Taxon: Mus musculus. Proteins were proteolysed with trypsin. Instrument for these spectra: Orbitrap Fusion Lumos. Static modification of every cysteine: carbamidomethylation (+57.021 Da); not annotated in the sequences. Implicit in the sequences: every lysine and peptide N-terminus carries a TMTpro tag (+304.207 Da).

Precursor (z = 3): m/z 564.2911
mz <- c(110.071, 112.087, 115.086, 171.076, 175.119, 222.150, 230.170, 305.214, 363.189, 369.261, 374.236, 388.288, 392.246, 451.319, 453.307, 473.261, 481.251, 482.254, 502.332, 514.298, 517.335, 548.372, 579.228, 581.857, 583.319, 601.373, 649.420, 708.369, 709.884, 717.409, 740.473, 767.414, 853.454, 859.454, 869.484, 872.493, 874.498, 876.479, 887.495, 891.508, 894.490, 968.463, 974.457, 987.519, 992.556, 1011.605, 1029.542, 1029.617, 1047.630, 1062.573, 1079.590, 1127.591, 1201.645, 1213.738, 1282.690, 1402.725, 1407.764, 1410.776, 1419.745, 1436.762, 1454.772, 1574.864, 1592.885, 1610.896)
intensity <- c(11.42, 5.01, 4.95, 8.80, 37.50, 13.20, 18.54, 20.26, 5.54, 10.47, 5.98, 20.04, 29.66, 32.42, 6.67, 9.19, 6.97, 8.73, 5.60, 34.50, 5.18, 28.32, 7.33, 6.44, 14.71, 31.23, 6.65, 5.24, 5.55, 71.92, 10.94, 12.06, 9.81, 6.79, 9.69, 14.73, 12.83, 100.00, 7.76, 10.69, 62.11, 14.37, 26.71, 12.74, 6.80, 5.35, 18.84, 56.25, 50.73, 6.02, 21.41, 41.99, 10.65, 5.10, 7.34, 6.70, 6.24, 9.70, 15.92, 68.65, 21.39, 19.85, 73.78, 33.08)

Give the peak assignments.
{"y1 +R": 175.119, "y4 +PLE": 514.298, "y7 +HRS(+79.97)": 974.457, "b1 +S": 392.246, "b4 +PLD": 717.409, "y5-H3PO4": 583.319, "y7-H3PO4": 876.479, "y10-H3PO4": 1201.645, "b6-H2O": 992.556, "b7-H3PO4": 1079.590, "b10-H3PO4++": 709.884, "imm(H)": 110.071, "imm(R-NH3)": 112.087, "whole tag": 305.214}

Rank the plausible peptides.
SPLDHRS(+79.97)PLER
Confidence: confident

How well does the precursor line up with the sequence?
Calculated m/z: 564.2914; error: -0.6 ppm.

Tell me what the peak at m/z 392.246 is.
Peak m/z 392.246 -> b1: the first residue (S), charge 1+.

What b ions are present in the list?
b1 and b4.